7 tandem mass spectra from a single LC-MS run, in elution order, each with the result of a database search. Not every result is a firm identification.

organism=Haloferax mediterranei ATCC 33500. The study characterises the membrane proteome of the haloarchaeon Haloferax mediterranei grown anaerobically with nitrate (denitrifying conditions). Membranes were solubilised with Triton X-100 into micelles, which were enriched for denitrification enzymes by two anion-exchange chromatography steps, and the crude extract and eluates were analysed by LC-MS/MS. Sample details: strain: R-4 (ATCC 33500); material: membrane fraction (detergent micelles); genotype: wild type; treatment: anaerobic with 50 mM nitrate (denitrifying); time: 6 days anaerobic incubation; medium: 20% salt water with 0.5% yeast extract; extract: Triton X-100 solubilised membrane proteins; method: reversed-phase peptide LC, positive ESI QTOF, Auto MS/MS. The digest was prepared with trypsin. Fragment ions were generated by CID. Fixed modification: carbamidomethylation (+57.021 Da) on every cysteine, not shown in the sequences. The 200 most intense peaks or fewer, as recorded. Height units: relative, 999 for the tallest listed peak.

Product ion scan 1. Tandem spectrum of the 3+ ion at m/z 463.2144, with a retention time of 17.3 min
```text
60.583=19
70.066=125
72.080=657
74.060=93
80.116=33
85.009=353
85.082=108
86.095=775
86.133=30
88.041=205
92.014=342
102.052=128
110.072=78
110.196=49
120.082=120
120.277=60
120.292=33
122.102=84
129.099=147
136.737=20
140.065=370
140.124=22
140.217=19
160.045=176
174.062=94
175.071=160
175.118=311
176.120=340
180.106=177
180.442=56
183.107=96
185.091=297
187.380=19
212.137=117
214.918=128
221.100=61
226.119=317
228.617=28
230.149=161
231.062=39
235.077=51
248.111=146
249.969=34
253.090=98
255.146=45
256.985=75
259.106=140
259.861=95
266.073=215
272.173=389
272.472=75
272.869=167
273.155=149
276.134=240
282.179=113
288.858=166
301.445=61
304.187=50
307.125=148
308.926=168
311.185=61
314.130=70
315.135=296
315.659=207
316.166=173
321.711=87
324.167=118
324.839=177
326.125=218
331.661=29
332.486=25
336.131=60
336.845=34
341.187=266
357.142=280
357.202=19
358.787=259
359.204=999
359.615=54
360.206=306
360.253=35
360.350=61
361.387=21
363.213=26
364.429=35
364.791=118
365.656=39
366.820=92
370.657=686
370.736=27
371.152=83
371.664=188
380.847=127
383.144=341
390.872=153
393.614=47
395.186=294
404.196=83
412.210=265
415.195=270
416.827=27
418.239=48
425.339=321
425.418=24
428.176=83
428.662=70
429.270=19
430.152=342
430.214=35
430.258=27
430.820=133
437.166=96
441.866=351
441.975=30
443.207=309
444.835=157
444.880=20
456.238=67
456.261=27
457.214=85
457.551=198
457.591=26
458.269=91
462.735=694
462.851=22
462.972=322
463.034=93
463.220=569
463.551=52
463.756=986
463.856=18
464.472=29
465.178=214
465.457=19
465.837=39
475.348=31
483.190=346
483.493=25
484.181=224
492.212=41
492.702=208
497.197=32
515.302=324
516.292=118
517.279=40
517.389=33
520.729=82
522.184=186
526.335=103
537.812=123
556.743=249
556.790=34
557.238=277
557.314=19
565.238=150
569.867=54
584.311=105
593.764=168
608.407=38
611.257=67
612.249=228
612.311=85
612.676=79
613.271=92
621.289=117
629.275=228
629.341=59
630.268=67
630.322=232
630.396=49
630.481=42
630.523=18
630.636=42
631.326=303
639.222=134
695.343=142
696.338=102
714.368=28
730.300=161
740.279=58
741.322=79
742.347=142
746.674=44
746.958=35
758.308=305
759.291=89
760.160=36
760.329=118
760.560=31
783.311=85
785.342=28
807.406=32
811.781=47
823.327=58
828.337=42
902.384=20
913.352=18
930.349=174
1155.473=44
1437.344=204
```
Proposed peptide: FQHDTEN(deam)GVSPR [near certain, 98%]
Matched intensity: 28%; Cleavages seen: 8 of 11; Order not fixed by the main ion series: F1-Q2, H3-T5
Ions assigned:
359.204	y3
370.657	b6-H2O^2
72.080	imm. V
272.173	y2
515.302	y5
175.118	y1
360.206	y3 isotope
758.308	b6
315.135	b5^2
395.186	b3-H2O
341.187	y3-H2O
556.743	y10^2
276.134	b2
630.322	y6
612.249	b5-NH3
629.275	b5
315.659	y6^2
180.106	y3^2
930.349	b8
742.347	y7-NH3
259.106	b2-NH3
70.066	imm. P
120.082	imm. F
437.166	b7^2
74.060	imm. T
458.269	y4
612.311	y6-H2O
457.214	parent-H2O^3
371.152	b6-NH3^2
110.072	imm. H
428.662	b7-NH3^2
611.257	b5-H2O
255.146	y2-NH3

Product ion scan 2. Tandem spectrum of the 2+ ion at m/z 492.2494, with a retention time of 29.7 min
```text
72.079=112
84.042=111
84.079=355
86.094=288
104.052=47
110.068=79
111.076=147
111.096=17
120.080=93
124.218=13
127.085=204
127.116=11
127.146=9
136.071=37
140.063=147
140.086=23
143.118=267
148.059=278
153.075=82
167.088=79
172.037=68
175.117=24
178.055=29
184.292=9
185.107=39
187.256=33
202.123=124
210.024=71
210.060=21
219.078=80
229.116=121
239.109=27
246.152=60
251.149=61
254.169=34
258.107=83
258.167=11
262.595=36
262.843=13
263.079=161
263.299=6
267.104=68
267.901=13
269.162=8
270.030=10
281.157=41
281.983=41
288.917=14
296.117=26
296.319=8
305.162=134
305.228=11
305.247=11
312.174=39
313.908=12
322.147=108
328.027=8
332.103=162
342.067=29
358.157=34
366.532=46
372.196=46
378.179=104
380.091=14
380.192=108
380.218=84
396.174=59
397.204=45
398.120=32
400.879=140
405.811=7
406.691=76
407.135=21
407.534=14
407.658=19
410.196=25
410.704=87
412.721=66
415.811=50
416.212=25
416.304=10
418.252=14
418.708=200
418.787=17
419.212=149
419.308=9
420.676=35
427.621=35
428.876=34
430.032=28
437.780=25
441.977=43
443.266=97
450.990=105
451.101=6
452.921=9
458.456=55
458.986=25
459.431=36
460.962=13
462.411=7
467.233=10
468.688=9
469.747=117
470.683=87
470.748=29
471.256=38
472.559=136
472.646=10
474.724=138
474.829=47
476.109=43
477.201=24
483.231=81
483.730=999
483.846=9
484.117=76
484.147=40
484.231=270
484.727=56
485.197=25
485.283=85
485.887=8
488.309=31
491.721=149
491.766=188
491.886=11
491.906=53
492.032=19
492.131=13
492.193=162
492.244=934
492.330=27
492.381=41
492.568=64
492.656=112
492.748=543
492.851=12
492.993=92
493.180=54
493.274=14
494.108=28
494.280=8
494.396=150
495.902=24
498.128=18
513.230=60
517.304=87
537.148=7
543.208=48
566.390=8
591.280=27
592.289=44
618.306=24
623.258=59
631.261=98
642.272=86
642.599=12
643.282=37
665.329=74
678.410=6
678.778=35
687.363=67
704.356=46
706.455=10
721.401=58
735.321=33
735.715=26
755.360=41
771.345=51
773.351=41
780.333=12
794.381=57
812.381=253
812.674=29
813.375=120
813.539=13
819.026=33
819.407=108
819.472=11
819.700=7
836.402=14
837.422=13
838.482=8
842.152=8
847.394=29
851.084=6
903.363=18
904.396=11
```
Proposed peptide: K(carb)GIEHLDE [likely, 75%] / (carb)-KGIEHLDE [long shot, 15%]
Positional isomers that this scan does not fully resolve.
Ions assigned (top candidate):
483.730	parent-NH3^2
492.244	parent^2
86.094	imm. L/I
148.059	y1
812.381	y7
418.708	b7^2
419.212	b7^2 isotope
819.407	b7-NH3
380.192	IEH internal
378.179	y6^2
642.272	y5
483.231	parent-H2O^2
110.068	imm. H
406.691	y7^2
513.230	y4
721.401	b6
794.381	y7-H2O
755.360	y6
471.256	b4
358.157	y3-H2O
591.280	b5-NH3
410.196	b7-NH3^2
493.274	IEHL internal
494.280	IEHL internal isotope

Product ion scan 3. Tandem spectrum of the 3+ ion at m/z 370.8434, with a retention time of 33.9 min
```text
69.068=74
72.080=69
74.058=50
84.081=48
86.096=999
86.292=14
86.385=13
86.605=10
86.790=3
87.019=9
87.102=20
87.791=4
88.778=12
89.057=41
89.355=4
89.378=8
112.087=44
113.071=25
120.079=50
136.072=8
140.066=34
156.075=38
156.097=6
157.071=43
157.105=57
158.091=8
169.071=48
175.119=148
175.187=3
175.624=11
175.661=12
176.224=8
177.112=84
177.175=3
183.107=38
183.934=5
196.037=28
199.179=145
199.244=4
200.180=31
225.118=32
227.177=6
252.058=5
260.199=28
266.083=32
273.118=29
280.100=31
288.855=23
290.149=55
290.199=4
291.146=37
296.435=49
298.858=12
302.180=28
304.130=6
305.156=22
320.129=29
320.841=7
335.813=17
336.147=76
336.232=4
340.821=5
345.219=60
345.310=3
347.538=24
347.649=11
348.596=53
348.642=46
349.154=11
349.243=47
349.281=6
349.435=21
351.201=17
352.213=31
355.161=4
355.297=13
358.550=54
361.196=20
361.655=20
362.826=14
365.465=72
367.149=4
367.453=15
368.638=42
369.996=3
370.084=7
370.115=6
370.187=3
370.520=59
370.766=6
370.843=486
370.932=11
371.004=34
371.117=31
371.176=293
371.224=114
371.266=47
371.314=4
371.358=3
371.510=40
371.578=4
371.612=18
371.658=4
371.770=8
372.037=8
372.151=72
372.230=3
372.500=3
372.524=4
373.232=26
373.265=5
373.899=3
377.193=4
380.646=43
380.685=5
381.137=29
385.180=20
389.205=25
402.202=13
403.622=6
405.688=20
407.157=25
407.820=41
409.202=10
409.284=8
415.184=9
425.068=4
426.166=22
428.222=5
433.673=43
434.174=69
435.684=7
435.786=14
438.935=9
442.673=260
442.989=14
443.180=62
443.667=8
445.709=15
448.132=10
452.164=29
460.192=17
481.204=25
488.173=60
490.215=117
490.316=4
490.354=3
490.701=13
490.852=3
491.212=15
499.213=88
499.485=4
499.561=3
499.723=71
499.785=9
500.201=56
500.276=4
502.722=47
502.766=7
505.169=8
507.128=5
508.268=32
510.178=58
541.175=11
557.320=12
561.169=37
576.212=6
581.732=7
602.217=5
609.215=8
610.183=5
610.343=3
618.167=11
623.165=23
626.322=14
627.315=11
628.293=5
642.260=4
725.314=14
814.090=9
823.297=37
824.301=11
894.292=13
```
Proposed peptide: IIADAAEVDR and a calcium ion in place of two protons (+37.947 Da), position not fixed by the fragments [very likely, 90%]
Ions assigned:
86.096	imm. L/I
370.843	parent^3
442.673	y8^2
175.119	y1
199.179	a2
490.215	y9-H2O^2
499.213	y9^2
72.080	imm. V
290.149	y2
112.087	imm. R-NH3
433.673	y8-H2O^2
273.118	y2-NH3
407.157	y7^2
490.701	y9-NH3^2
415.184	AEVD internal
158.091	y1-NH3
227.177	b2

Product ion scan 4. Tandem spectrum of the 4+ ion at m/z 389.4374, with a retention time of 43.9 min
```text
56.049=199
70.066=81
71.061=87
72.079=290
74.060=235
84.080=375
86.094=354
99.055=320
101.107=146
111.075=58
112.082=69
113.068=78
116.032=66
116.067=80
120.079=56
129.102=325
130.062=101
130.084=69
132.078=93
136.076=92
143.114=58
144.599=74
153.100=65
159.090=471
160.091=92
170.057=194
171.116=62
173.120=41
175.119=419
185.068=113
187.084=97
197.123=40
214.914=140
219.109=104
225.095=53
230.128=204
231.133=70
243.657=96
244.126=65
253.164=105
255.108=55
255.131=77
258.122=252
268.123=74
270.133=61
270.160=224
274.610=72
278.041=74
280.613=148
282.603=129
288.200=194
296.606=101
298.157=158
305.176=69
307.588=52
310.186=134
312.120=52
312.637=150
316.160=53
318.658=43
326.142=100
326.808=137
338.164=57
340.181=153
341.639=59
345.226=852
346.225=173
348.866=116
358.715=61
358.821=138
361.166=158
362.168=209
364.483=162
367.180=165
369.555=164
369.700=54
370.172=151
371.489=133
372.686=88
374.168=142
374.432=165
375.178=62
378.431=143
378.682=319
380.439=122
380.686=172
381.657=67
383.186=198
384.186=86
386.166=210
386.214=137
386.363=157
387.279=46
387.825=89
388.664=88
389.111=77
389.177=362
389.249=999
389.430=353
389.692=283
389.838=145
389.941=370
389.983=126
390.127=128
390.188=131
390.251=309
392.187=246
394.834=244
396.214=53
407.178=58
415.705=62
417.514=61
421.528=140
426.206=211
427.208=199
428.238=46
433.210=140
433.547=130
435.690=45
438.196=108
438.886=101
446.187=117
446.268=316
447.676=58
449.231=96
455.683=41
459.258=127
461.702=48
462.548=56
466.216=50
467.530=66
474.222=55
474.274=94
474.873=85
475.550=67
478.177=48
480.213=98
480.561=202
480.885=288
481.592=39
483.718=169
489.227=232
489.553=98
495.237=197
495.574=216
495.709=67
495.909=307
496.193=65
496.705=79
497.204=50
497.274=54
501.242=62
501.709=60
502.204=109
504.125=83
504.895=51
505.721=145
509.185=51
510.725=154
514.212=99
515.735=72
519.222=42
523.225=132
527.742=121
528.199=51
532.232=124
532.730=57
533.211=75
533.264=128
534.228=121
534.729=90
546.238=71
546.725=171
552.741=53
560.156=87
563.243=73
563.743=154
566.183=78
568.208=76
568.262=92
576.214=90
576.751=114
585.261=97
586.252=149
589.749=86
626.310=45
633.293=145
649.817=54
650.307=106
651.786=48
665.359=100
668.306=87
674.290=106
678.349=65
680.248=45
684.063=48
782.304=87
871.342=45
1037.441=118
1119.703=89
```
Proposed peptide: AWKDDGVPTTTGIR with a calcium ion in place of two protons (+37.947 Da); the site is not settled [very likely, 90%]
Ions assigned:
345.226	y3
159.090	imm. W
175.119	y1
84.080	imm. K-NH3
86.094	imm. L/I
446.268	y4
495.909	y13^3 2nd isotope
72.079	imm. V
258.122	b2
74.060	imm. T
495.574	y13^3 isotope
230.128	a2
495.237	y13^3
288.200	y2
346.225	y3 isotope
546.725	b10-NH3^2
101.107	imm. K
433.210	y12^3
386.214	b3
433.547	y12^3 isotope
527.742	y10^2
1037.441	y10-NH3
576.751	y11-NH3^2
585.261	y11^2
70.066	imm. P
231.133	a2 isotope
495.709	b9-H2O^2
496.193	b9-NH3^2
501.242	b4
519.222	y10-NH3^2

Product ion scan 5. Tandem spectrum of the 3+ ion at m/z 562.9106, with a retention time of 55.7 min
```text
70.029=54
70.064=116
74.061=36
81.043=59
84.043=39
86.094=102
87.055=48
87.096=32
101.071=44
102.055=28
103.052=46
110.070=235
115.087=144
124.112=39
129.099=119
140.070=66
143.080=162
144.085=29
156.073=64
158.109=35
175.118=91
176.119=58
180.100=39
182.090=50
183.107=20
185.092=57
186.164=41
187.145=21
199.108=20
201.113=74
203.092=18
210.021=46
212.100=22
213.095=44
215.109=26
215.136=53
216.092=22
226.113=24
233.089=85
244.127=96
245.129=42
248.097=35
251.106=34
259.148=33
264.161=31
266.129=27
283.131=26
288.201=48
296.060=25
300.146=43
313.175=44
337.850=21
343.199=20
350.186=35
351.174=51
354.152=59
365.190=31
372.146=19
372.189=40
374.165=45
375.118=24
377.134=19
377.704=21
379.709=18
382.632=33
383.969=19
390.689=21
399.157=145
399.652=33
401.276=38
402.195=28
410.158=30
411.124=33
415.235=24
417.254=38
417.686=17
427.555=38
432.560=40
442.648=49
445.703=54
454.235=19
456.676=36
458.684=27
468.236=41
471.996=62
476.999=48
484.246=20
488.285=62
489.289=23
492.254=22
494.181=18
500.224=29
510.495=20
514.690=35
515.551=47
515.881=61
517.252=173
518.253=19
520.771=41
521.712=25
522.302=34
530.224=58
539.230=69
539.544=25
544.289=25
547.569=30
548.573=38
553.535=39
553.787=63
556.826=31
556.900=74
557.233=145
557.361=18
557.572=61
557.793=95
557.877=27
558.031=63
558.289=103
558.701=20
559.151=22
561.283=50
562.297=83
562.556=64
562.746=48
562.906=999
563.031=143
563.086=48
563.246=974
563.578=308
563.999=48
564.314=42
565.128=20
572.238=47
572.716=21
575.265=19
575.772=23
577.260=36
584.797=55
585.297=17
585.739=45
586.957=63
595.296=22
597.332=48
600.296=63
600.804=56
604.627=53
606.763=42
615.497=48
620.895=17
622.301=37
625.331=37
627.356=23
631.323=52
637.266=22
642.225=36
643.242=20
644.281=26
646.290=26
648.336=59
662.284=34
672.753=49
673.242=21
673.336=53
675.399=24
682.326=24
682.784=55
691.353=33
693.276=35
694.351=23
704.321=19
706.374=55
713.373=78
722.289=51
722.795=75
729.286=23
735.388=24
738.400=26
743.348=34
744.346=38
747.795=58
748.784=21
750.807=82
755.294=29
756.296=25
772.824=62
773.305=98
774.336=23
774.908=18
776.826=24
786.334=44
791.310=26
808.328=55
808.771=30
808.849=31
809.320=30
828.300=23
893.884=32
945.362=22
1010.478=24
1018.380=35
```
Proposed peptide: AATVAETDFPEPMNR and a calcium ion in place of two protons (+37.947 Da), position not fixed by the fragments [very likely, 90%]
Ions assigned:
562.906	parent^3
517.252	y4
143.080	b2
557.233	parent-NH3^3
115.087	a2
70.064	imm. P
244.127	b3
175.118	y1
722.795	y12^2 isotope
556.900	parent-H2O^3
772.824	y13^2
557.572	parent-NH3^3 isotope
808.328	y14^2
445.703	y7^2
722.289	y12^2
672.753	y11^2
87.055	imm. N
374.165	FPE internal
84.043	imm. E-H2O
74.061	imm. T
743.348	y6
144.085	b2 isotope
500.224	y4-NH3
102.055	imm. E
646.290	y5
226.113	b3-H2O
343.199	b4
518.253	y4 isotope

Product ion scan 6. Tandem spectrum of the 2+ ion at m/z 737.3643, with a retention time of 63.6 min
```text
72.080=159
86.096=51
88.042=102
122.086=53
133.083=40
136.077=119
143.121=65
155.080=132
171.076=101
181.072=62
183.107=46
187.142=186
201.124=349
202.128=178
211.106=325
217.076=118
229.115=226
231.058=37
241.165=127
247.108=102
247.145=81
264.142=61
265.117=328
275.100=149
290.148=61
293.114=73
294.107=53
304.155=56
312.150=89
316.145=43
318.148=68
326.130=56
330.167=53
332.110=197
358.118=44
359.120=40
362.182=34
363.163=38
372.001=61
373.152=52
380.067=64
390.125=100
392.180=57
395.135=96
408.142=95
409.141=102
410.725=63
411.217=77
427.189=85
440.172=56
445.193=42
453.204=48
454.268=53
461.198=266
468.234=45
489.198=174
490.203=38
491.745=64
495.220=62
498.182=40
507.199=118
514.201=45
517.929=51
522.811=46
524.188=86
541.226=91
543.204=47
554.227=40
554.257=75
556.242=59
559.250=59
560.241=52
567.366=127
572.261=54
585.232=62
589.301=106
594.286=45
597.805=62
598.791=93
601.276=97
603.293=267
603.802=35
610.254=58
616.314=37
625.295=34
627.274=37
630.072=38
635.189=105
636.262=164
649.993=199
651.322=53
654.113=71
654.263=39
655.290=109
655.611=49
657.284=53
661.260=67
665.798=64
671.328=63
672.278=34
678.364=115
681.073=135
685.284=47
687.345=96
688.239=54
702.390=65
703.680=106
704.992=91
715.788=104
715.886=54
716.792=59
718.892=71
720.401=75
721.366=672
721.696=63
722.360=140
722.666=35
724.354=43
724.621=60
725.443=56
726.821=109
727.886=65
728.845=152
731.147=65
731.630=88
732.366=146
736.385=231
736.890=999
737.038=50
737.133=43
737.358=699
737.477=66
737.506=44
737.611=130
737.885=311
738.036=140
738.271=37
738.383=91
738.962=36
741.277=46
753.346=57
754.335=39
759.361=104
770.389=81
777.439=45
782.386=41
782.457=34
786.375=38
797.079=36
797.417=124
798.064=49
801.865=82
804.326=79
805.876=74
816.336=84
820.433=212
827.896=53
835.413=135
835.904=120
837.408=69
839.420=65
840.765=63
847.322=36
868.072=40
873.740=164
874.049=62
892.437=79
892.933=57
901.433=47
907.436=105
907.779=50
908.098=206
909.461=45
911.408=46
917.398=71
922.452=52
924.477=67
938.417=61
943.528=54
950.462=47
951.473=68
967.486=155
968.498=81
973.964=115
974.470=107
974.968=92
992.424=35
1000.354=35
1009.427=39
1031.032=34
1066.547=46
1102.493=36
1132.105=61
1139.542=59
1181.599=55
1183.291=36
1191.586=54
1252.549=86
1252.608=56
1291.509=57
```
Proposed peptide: EYDVFVPK(carb)YDR [very likely, 90%]
Matched intensity: 18%; Cleavages seen: 6 of 10; Order not fixed by the main ion series: E1-Y2, V4-F5, P7-K8, D10-R11
Ions assigned:
737.358	parent^2
721.366	y5
265.117	a2
820.433	y6
489.198	b4-H2O
636.262	b5-H2O
72.080	imm. V
728.845	parent-NH3^2
275.100	b2-H2O
136.077	imm. Y
390.125	b3-H2O
408.142	b3
293.114	b2
410.725	y6^2
290.148	y2
753.346	b6
1181.599	y9
453.204	y3
950.462	y7-NH3
490.203	b4-H2O isotope

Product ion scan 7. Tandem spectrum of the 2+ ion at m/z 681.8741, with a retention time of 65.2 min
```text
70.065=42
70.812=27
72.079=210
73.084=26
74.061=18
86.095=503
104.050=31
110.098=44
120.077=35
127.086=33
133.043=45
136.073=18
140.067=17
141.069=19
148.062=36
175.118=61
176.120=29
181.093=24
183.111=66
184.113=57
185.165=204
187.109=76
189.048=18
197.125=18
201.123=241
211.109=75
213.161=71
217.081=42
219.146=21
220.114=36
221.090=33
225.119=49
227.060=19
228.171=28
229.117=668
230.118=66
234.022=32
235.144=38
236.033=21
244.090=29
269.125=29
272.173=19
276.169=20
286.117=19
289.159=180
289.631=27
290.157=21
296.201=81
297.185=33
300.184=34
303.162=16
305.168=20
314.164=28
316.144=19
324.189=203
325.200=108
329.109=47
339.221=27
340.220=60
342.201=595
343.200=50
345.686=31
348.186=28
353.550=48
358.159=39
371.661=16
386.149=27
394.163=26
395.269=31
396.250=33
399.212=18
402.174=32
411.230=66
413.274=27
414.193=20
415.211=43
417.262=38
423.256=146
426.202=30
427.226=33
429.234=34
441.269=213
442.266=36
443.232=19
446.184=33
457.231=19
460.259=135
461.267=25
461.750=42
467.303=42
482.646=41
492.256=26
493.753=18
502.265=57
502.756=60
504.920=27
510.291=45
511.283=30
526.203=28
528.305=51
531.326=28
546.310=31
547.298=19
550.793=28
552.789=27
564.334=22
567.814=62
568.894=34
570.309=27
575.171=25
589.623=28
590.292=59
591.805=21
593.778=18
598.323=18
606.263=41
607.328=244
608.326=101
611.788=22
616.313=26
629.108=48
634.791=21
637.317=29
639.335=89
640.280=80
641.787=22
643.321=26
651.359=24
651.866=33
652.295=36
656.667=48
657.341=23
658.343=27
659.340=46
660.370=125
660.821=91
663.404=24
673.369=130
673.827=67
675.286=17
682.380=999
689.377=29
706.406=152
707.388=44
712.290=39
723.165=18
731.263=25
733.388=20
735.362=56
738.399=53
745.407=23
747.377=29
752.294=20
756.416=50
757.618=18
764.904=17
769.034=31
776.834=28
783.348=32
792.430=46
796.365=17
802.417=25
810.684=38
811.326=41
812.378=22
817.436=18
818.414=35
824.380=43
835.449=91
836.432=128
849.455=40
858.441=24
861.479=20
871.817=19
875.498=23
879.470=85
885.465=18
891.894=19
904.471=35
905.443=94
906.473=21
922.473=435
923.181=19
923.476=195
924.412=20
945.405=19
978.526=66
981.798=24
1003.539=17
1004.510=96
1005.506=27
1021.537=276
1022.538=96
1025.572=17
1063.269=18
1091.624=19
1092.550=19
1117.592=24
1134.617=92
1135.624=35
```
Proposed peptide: EVIVSEVFK(carb)NR [very likely, 90%]
Matched intensity: 51%; Cleavages seen: 9 of 10; Order not fixed by the main ion series: E1-V2
Ions assigned:
229.117	b2
342.201	b3
86.095	imm. L/I
922.473	y7
1021.537	y8
607.328	y4
201.123	a2
441.269	b4
72.079	imm. V
324.189	b3-H2O
923.476	y7 isotope
289.159	y2
706.406	y5
423.256	b4-H2O
460.259	y3
673.369	parent-NH3^2
608.326	y4 isotope
1004.510	y8-NH3
1022.538	y8 isotope
905.443	y7-NH3
1134.617	y9
835.449	y6
639.335	b6-H2O
187.109	VS internal
211.109	b2-H2O
230.118	b2 isotope
567.814	y9^2
175.118	y1
502.756	y8-NH3^2
590.292	y4-NH3
502.265	y8-H2O^2
738.399	b7-H2O
528.305	b5
756.416	b7
510.291	b5-H2O
461.750	y7^2
217.081	SE internal
818.414	y6-NH3
904.471	y7-H2O
1135.624	y9 isotope
429.234	IVSE internal
511.283	y8^2
689.377	y5-NH3
413.274	a4
1005.506	y8-NH3 isotope
73.084	imm. V isotope
461.267	y3 isotope
1117.592	y9-NH3
657.341	b6
443.232	y3-NH3
885.465	b8-H2O
817.436	y6-H2O
1003.539	y8-H2O